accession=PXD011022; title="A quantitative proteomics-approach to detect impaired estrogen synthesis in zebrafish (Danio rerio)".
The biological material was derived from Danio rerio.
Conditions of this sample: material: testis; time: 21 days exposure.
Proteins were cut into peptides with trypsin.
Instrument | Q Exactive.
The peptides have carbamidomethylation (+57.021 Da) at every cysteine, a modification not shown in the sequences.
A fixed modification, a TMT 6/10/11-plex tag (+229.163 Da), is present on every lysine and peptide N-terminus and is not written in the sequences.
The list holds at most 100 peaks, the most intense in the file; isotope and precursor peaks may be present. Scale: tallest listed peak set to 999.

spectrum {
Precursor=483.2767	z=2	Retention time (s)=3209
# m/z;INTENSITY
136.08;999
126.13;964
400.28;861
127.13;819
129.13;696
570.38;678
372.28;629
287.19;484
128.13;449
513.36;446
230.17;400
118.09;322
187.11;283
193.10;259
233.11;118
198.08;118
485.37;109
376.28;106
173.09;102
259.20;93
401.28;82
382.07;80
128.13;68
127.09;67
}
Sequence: GLIGYDV
P(correct): 0.99
Close rivals: n/a
Theoretical neutral mass: 964.5432 Da; Mass error: -4.5 ppm; Backbone bonds with an ion: 6 of 6; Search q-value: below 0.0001; Species: Danio rerio; Precursor neutral mass: 964.539 Da; Order not shown by the fragments: none
Assigned peaks:
118.09  y1
126.13  reporter
127.13  reporter
128.13  reporter
128.13  reporter
129.13  reporter
136.08  immonium Y
230.17  tag ion
233.11  y2
259.20  a1
287.19  b1
372.28  a2
400.28  b2
401.28  b2+i
485.37  a3
513.36  b3
570.38  b4